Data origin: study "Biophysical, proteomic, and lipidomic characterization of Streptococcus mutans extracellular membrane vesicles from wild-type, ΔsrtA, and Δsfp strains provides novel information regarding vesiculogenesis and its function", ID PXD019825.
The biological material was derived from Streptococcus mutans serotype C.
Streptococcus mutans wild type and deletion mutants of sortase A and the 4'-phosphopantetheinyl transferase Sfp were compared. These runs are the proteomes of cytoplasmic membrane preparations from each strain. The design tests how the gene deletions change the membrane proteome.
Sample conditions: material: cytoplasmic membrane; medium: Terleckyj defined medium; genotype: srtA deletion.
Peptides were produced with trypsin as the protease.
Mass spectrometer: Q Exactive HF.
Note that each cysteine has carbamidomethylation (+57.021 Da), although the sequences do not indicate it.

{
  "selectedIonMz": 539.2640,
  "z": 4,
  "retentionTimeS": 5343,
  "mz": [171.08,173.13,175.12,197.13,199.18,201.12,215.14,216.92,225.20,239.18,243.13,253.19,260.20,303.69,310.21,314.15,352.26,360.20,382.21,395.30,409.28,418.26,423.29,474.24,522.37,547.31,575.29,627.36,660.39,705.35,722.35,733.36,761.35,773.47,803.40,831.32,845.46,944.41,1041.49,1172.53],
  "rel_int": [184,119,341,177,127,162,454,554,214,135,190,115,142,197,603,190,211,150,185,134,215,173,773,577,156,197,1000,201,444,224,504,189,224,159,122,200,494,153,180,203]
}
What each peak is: 175.12: y1, 360.20: y3, 474.24: y4, 575.29: y5, 722.35: y6, 243.13: b2, 1041.49: b10, 1172.53: b11, 215.14: a2
Best hit: ELVSTSTHDAMLFFTNQGR
Conf.: 0.90
Formula: C93H144N26O31S | Theoretical neutral mass: 2153.0212 Da | Bond coverage: 8 of 18 | Source protein: DNA gyrase subunit A (gyrA, A0A0D6A8N6) | Organism: Streptococcus mutans | Residues whose order the peaks leave open: E1-L2, V3-A10, L12-F13, Q17-G18